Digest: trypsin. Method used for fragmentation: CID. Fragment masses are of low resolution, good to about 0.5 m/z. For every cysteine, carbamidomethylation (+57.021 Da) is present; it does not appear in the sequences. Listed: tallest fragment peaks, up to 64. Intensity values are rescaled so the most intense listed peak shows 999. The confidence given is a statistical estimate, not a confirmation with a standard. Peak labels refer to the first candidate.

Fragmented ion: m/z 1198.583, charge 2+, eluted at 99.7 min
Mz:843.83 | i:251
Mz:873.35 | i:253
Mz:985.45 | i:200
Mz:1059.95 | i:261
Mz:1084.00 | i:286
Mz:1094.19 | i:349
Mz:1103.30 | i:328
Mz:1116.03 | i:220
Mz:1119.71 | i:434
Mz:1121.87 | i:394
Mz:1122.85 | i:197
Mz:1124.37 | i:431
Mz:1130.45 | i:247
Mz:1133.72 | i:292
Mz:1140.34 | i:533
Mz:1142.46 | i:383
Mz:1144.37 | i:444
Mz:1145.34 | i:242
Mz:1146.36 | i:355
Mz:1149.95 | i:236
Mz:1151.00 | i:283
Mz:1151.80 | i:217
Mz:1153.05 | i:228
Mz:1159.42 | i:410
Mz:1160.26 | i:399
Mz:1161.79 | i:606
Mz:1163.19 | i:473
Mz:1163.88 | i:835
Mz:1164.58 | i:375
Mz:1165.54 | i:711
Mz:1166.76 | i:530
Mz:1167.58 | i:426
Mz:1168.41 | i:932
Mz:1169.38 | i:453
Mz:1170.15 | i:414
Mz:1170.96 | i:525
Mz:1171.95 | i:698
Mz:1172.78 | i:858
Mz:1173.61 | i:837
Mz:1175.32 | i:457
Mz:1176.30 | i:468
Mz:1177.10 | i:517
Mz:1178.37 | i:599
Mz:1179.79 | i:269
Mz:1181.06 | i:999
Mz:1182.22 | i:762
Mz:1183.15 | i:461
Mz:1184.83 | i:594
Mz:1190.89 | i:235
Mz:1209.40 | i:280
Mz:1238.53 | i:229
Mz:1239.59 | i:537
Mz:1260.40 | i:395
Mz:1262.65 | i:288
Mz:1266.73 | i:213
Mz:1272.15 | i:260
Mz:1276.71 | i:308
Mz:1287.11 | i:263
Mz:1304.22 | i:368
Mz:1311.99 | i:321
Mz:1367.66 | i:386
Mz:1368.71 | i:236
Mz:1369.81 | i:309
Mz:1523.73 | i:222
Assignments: 985.45 y8, 1238.53 y11, 1367.66 y12, 1523.73 y14, 873.35 b9, 1130.45 a12, 1368.71 y12 isotope
Best candidate: GQEDGDVGDGVEGPVQEVLDLLR (about even)